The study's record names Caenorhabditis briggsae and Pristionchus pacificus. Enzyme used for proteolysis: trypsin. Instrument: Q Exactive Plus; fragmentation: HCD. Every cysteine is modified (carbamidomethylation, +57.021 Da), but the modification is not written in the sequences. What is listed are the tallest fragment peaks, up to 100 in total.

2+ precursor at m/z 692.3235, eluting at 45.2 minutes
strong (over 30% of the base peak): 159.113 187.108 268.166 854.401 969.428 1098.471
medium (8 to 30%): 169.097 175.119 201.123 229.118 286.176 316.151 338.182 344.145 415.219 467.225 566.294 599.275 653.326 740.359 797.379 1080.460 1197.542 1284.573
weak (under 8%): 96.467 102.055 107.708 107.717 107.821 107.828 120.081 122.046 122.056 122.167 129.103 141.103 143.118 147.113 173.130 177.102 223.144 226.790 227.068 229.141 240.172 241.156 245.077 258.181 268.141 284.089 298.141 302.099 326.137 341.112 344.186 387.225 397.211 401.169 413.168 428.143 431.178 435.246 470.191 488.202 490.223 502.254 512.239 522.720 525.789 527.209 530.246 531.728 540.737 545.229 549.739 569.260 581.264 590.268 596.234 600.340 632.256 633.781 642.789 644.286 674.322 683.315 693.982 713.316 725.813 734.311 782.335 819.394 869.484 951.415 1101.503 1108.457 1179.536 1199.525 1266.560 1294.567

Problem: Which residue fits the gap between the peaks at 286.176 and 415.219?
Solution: The separation is 129.043, consistent with glutamate (E) at residue mass 129.043.

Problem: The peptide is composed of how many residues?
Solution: It contains 13 residues.

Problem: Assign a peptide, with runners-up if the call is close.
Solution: VSVEDGGSSVEYR, probability 0.99

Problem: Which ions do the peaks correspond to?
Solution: 969.428: y9, 1098.471: y10, 854.401: y8, 187.108: b2, 268.166: b3-H2O, 159.113: a2, 229.118: internal VE, 797.379: y7, 338.182: y2, 1197.542: y11, 201.123: internal VE-CO, 653.326: y5, 467.225: y3, 740.359: y6, 344.145: internal VED, 1284.573: y12, 1080.460: y10-H2O, 175.119: y1, 599.275: y11²⁺, 169.097: b2-H2O, 415.219: b4, 316.151: internal SVE, 286.176: b3, 566.294: y4, 431.178: internal SVED, 387.225: a4, 549.739: y10²⁺, 530.246: b5, 683.315: parent-H2O²⁺, 245.077: internal ED, 590.268: y11-H2O²⁺, 102.055: E immonium, 633.781: y12-H2O²⁺, 951.415: y9-H2O, 540.737: y10-H2O²⁺, 298.141: internal SVE-H2O, 512.239: b5-H2O, 397.211: b4-H2O, 1266.560: y12-H2O, 642.789: y12²⁺, 401.169: internal VEDG, 569.260: b6-H2O, 227.068: internal ED-H2O, 713.316: b8-H2O, 284.089: internal EDG-H2O, 502.254: a5, 326.137: internal VED-H2O, 302.099: internal EDG, 1179.536: y11-H2O, 258.181: a3, 644.286: b7

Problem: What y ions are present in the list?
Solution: y1, y2, y3, y4, y5, y6, y7, y8, y9, y10, y11 and y12.

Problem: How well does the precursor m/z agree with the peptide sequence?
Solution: By calculation the m/z is 692.3230, which means an error of +0.8 ppm.